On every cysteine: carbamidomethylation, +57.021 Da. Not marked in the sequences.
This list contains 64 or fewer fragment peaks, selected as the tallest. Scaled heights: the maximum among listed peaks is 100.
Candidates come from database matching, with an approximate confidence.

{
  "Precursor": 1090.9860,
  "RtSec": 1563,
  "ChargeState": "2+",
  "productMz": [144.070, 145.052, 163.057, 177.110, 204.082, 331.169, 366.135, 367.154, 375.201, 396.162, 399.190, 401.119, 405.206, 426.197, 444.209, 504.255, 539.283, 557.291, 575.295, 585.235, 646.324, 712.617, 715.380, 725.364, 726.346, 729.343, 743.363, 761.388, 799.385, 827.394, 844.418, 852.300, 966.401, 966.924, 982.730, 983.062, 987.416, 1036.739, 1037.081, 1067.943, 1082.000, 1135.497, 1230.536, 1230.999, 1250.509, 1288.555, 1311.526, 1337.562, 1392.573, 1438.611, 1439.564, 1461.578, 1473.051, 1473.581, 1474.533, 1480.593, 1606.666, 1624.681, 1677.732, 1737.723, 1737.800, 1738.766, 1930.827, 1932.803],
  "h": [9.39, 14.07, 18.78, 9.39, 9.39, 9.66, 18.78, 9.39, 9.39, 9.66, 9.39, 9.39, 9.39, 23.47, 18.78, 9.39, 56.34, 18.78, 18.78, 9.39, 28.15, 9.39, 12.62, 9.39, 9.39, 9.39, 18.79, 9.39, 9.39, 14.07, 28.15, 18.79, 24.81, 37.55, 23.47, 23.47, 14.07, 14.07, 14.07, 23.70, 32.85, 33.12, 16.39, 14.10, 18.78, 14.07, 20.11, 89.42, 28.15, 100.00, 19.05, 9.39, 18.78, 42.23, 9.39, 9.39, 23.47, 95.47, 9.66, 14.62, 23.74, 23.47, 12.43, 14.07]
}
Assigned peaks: b4-H2O 426.197, b4 444.209, b5-H2O 539.283, b5 557.291, y5 575.295, a6 715.380, b6-H2O 725.364, b6-NH3 726.346, b6 743.363, b7-NH3 827.394, b7 844.418, y9-NH3 987.416, precursor-H2O^2 1082.000, y10 1135.497, y11 1250.509, b11-NH3 1288.555, y12 1337.562, y13 1438.611, b14 1606.666, y14 1624.681, b15 1677.732
Proposed peptide: DNLTLWTSDMQDDAADEIK
Probability: 90%
Modifications: none; Theoretical neutral mass: 2179.9579 Da; Mass error: -0.2 ppm; Explained intensity: 49%; Cleavages seen: 8 of 18; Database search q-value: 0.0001; Stretches of unproven order: D1-T4, M10-A14, D16-K19

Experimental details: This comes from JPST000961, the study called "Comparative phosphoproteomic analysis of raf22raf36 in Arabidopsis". The sample comes from Arabidopsis thaliana. The peptides result from digestion with trypsin. Tandem mass spectra were obtained on TripleTOF 5600.